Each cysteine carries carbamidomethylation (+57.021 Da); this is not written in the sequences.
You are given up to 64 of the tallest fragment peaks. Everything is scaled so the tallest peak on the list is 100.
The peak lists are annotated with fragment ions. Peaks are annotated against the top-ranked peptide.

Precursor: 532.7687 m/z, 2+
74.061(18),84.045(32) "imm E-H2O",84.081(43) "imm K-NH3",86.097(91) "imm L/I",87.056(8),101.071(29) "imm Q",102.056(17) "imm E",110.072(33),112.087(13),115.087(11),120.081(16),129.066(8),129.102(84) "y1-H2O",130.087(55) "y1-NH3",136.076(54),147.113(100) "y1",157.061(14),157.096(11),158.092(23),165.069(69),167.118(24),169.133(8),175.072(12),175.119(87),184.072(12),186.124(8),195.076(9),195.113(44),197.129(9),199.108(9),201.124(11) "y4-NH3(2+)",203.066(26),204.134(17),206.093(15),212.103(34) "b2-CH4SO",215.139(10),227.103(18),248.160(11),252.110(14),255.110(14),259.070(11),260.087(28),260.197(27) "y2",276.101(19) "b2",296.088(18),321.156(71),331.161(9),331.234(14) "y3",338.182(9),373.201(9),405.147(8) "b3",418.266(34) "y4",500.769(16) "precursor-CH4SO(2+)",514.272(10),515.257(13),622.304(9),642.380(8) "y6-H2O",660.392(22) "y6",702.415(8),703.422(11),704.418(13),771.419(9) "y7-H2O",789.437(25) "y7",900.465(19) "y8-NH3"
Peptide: M(ox)QEELSALK
Confidence in the match: 99%
Mods: oxidation on M1 | Calculated mass: 1063.5220 Da | Error: +0.8 ppm | Bond coverage: 6 of 8 | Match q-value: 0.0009 | Protein's organism: Caenorhabditis elegans

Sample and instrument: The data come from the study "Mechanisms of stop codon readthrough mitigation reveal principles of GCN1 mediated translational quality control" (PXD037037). The study covers Caenorhabditis elegans and Homo sapiens. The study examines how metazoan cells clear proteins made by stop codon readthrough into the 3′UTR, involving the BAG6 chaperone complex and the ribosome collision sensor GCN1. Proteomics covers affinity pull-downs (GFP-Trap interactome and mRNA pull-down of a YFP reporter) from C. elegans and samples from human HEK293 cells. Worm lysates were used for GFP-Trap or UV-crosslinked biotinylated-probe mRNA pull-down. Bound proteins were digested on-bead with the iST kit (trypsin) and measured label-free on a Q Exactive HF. Enzymatic digestion was performed using trypsin. Run on Q Exactive HF, fragmented with HCD.